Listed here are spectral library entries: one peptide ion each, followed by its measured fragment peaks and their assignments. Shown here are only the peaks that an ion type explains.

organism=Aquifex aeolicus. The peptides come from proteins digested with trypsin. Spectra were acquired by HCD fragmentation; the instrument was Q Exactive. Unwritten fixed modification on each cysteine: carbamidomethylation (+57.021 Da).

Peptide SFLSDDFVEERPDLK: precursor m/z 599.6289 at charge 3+
207.113 = 100 a2, 235.108 = 34 b2, 260.197 = 28 y2,
318.092 = 13 SDD internal, 375.224 = 15 y3, 624.320 = 21 y10^2,
725.342 = 28 y12^2, 757.422 = 17 y6, 781.893 = 22 y13^2,
886.466 = 22 y7, 985.526 = 13 y8
Chance of being right: 99%